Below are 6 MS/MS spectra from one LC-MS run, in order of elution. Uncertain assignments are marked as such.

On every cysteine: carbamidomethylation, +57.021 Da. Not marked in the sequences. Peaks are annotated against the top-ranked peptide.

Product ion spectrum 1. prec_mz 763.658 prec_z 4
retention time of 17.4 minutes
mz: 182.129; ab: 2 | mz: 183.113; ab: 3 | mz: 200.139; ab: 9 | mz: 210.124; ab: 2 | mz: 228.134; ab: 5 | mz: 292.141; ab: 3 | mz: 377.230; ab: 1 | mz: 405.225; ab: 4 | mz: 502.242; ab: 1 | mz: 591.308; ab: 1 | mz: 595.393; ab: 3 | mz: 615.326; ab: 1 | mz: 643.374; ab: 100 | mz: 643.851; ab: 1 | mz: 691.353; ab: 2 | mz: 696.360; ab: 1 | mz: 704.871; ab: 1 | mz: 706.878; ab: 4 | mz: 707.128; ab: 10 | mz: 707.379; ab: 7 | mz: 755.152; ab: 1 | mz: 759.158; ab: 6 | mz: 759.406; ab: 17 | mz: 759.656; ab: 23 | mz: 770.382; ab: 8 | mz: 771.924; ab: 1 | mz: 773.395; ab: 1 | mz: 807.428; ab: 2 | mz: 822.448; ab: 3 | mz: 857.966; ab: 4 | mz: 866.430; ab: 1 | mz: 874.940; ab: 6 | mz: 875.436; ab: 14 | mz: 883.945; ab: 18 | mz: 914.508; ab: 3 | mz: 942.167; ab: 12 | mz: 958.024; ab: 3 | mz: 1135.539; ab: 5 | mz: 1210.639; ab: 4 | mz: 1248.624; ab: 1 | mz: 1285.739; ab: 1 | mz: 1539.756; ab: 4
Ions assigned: y5 at 595.393, y12 at 1285.739, y12++ at 643.374, y15++ +AAD at 771.924, y16++ +T at 822.448, y17++ +A at 857.966, y18++ +L at 914.508, y19++ +S at 958.024, y24++ at 1210.639, y24+++ at 807.428, y28+++ at 942.167, y28++++ at 706.878, b2 +QV at 228.134, b14++ at 704.871, b18++ at 883.945, b2-H2O at 210.124, b5-NH3 at 502.242, b6-NH3 at 615.326, b14-NH3++ at 696.360, b18-H2O++ at 874.940, b18-NH3++ at 875.436, a2 at 200.139, parent-H2O++++ at 759.158, parent-NH3++++ at 759.406, internal-PGH at 292.141, internal-PGHL at 405.225, y28++++ 13C at 707.128, y28++++ 13C2 at 707.379, parent-NH3++++ 13C at 759.656
Possible peptides:
  QVPGHLPAAEHSLATAADPGPRPADLLPPR: probable

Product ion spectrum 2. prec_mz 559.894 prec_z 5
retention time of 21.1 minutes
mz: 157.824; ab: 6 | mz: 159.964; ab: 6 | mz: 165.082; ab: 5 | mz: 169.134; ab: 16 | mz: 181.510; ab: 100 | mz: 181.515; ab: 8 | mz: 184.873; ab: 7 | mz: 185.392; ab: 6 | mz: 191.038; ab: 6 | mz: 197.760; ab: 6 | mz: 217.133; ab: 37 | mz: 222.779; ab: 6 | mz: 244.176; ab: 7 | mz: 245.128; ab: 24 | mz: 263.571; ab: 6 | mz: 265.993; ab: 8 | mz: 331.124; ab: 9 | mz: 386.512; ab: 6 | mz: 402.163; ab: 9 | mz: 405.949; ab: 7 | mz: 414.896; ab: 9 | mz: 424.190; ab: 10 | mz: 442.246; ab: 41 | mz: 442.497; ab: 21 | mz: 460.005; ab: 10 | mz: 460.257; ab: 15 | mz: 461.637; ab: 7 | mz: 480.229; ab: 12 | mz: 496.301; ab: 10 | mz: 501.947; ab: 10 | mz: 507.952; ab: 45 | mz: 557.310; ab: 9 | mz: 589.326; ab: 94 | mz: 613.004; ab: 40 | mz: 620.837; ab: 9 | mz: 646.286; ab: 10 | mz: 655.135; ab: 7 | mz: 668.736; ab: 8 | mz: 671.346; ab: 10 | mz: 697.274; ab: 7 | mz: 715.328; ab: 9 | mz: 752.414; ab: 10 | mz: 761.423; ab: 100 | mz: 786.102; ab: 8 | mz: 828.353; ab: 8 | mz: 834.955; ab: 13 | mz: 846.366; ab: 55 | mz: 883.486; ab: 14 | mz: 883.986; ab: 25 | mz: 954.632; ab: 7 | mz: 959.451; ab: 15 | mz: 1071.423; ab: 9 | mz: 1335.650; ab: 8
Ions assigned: y4 at 496.301, y12++ at 620.837, y15++ +PAI at 761.423, y15+++ at 507.952, y16++ +F at 834.955, y17++ +P at 883.486, y17+++ at 589.326, y18+++ +A at 613.004, b2 +LM at 245.128, b7 at 646.286, b9 +AE at 846.366, b10 +L at 959.451, y15-H2O++ at 752.414, b9-H2O at 828.353, internal-ASGD at 331.124, y17++ 13C at 883.986
Possible peptides:
  LMAASGDAELAPFPAIHAAHSAAVALHR: probable

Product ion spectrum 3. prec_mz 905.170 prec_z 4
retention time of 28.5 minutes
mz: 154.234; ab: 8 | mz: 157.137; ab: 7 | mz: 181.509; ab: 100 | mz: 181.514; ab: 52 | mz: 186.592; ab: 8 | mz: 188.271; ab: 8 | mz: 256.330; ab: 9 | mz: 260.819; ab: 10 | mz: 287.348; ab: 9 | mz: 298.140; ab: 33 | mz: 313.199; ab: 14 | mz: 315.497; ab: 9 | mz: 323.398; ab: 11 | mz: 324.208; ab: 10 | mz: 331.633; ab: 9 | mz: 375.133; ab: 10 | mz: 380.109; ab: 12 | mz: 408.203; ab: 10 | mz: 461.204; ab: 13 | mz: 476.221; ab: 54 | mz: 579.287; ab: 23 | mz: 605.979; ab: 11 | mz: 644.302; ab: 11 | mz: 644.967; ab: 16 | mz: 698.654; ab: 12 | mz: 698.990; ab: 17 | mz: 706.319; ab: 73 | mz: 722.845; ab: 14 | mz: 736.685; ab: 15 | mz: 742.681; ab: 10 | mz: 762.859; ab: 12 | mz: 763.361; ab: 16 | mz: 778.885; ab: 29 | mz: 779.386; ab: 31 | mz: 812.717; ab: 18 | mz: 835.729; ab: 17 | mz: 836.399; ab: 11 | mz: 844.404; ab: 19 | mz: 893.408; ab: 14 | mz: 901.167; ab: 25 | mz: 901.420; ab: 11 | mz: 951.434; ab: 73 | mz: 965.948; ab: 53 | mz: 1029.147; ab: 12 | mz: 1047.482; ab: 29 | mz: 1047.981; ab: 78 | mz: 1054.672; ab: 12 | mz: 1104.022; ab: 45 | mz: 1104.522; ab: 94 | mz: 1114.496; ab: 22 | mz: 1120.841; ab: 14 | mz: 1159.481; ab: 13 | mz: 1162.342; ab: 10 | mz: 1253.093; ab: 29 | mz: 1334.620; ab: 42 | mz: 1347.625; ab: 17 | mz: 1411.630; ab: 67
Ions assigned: y5 at 579.287, y8 +PM(+15.99)Q at 951.434, y8++ at 476.221, y9 +Y at 1114.496, y12 +PEA at 1411.630, y12++ at 706.319, y13++ +L at 762.859, b3 +RGV at 313.199, b15++ at 778.885, b16++ +M at 844.404, b18++ +QD at 965.948, b18+++ at 644.302, b19++ +Y at 1047.482, b19+++ at 698.654, b20++ +L at 1104.022, y12-CH4SO at 1347.625, internal-PEA at 298.140, internal-MQD at 375.133, internal-PEAY at 461.204, b19+++ 13C at 698.990, y13++ 13C at 763.361, b15++ 13C at 779.386, b20++ 13C at 1104.522
Possible peptides:
  RGVPPNHMVEGPDGLMQDYLPEAYPM(+15.99)QPYGSR: probable

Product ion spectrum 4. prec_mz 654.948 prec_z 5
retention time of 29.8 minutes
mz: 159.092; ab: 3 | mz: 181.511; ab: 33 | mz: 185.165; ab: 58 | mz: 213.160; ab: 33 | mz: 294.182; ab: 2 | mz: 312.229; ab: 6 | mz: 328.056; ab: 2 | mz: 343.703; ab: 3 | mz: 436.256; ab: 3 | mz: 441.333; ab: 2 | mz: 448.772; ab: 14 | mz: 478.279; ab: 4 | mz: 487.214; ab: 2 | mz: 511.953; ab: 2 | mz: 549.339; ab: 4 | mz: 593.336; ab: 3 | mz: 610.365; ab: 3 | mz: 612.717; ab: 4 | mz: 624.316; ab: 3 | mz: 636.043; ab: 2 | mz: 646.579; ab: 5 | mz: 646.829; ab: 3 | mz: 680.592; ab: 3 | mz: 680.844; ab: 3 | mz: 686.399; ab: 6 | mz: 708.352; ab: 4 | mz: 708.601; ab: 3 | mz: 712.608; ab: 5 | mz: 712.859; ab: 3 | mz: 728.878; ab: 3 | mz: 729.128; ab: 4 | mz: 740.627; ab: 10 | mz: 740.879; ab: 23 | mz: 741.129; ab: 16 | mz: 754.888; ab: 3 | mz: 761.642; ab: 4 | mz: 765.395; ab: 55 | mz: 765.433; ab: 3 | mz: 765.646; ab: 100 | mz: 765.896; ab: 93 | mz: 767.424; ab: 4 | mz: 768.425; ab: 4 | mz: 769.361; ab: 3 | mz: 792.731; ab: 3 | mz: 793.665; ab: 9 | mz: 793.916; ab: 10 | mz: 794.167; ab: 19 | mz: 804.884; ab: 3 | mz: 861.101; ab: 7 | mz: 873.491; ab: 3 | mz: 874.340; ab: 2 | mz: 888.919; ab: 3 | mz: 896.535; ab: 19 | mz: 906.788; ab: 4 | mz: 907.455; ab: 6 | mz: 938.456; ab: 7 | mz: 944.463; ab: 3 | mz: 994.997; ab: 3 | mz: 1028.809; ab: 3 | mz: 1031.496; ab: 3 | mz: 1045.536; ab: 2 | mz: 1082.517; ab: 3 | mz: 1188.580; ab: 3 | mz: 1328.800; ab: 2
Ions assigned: y2 +FK at 294.182, y4 +AA at 436.256, y5 +I at 549.339, y6 +H at 686.399, y6++ at 343.703, y8 +PL at 896.535, y8++ at 448.772, y22+++ at 861.101, y23+++ +H at 906.788, b2 +VL at 213.160, b3 +V at 312.229, a2 at 185.165, internal-VLQH at 478.279, immonium W at 159.092
Possible peptides:
  VLVLQHPGQINQQEKEMDWTPLHIAAFK: probable

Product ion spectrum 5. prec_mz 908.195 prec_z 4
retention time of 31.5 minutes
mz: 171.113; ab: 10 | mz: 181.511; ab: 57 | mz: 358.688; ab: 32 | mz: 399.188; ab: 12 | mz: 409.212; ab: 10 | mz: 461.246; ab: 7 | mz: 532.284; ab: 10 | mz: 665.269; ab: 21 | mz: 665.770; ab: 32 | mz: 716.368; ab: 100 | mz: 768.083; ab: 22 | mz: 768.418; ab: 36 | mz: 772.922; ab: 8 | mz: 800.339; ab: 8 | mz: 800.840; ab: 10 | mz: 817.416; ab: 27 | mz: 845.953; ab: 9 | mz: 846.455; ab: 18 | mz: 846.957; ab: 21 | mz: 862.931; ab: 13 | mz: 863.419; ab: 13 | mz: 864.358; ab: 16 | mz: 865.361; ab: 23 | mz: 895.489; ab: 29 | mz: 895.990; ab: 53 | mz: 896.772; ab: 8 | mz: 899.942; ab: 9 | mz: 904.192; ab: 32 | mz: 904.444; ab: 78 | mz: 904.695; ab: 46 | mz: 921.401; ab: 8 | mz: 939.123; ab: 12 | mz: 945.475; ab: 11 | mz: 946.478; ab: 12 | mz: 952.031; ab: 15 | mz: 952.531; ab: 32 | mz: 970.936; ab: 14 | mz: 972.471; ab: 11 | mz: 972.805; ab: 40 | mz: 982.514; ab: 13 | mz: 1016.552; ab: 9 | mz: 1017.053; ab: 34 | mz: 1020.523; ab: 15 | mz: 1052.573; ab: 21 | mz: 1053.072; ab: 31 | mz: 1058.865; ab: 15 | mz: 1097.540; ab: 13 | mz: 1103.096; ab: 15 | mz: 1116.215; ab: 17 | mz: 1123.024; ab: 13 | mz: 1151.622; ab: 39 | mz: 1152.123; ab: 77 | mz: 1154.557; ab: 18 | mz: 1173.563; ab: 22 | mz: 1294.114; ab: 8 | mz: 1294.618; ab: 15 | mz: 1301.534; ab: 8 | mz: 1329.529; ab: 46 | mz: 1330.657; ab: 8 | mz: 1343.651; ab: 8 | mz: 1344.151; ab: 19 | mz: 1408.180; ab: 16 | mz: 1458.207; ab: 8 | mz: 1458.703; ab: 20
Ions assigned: y5 at 461.246, y6 +A at 532.284, y8 +PS at 716.368, y8++ at 358.688, y9 +T at 817.416, y9++ at 409.212, y10 +Q at 945.475, y16++ at 845.953, y17++ +V at 895.489, y18++ +I at 952.031, y19++ +E at 1016.552, b2 +LG at 171.113, b15 at 1329.529, b15++ at 665.269, b19++ at 864.358, a15 at 1301.534, internal-EPTA at 399.188, b15++ 13C at 665.770, y16++ 13C at 846.455, y16++ 13C2 at 846.957, y17++ 13C at 895.990, y10 13C at 946.478, y18++ 13C at 952.531
Possible peptides:
  LGDGDDDGRGGAGGEPTAEIVFRPVFVQTPSAAGASR: probable

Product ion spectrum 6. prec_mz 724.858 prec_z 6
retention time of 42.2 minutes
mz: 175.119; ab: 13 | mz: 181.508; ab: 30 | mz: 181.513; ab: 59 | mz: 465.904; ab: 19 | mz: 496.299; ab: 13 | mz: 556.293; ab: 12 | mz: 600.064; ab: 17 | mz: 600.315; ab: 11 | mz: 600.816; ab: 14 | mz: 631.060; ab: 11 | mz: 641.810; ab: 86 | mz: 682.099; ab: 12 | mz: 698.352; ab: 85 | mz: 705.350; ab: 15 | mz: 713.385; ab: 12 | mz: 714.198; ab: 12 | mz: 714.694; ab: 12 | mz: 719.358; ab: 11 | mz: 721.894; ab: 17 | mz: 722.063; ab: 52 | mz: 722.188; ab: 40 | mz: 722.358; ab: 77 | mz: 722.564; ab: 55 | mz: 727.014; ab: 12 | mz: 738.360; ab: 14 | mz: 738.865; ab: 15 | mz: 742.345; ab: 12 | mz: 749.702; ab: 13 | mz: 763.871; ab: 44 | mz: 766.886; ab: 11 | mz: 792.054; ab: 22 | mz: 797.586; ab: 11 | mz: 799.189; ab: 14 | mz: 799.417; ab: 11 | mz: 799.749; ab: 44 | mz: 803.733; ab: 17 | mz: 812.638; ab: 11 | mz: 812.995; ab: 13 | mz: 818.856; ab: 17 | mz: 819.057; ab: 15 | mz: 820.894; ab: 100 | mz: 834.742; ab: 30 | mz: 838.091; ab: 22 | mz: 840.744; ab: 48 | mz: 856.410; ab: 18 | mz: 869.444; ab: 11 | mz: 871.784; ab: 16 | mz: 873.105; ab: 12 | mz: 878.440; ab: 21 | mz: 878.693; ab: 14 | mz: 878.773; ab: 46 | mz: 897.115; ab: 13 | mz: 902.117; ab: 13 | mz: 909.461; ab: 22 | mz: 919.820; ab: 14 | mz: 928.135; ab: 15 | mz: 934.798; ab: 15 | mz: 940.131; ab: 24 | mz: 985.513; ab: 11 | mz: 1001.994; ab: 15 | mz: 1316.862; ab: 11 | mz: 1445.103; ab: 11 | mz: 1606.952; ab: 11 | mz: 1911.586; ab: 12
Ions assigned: y1 +R at 175.119, y4 +ALH at 496.299, y11++ at 641.810, y12++ +L at 698.352, y12+++ at 465.904, y13++ +M at 763.871, y14++ +N at 820.894, y15++ +A at 856.410, b14++ at 742.345, b23+++ at 840.744, b24+++ +L at 878.440, b25+++ +A at 902.117, b26+++ +N at 940.131, b24+++ 13C at 878.773
Possible peptides:
  ATLADHEQM(+15.99)LGGKDPLM(+15.99)VHTLTQLANMLEDRAEGEALHR: possible

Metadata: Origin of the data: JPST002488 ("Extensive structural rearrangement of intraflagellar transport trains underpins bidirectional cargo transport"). Species of origin: Chlamydomonas reinhardtii. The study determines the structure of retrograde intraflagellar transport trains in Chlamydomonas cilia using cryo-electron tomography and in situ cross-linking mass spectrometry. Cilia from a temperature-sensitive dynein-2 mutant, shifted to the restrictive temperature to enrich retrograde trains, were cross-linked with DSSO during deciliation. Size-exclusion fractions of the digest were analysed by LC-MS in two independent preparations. Conditions of this sample: strain: CC-4422 (dhc1b-3, mt+); genotype: dhc1b-3 temperature-sensitive dynein-2 heavy chain mutant; material: cilia; treatment: 34 °C for 10 hours, in situ DSSO cross-linking; medium: Tris-acetate-phosphate (TAP); extract: DSSO cross-linked peptides, size exclusion chromatography fraction; fraction: SEC A4. Digestion: trypsin. Spectrometer: Orbitrap Eclipse.